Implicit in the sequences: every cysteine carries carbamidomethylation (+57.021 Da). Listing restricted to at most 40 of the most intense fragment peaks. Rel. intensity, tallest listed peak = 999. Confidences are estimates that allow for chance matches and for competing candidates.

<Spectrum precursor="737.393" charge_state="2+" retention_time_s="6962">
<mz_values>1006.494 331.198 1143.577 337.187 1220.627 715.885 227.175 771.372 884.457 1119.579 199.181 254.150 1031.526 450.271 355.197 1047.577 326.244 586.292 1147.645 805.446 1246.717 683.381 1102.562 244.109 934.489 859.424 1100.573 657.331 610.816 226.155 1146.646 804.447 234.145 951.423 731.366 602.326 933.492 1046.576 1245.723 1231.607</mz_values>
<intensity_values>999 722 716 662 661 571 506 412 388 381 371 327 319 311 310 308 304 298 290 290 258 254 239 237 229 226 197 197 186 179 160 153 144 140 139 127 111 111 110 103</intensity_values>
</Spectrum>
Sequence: (+43.01)-PITIFQERDPSK
Probability correct: 99%
Alternative assignments: none in contention
Protein match: Glyceraldehyde-3-phosphate dehydrogenase (GAPDH, P04406)
Taxon: Homo sapiens
Residues whose order the peaks leave open: P1-I2, R8-D9, S11-K12
Ion assignments:
m/z 226.16: a2
m/z 234.15: y2
m/z 254.15: b2
m/z 331.20: y3
m/z 337.19: b3-H2O
m/z 355.20: b3
m/z 450.27: b4-H2O
m/z 602.33: y5
m/z 610.82: y10 2+
m/z 731.37: y6
m/z 859.42: y7
m/z 1006.49: y8
m/z 1102.56: y9-NH3
m/z 1119.58: y9
m/z 1143.58: b9
m/z 1220.63: y10

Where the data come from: The sample material stems from Homo sapiens. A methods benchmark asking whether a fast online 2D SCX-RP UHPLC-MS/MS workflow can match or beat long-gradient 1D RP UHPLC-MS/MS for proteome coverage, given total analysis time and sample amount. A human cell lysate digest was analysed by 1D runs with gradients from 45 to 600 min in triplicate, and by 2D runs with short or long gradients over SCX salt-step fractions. Recorded for this sample: run type: fraction series; material: cell lysate tryptic digest; method: 2D SCX-RP UHPLC-MS/MS, long gradients; fraction: SCX 20 mM salt step. Method used for fragmentation: HCD.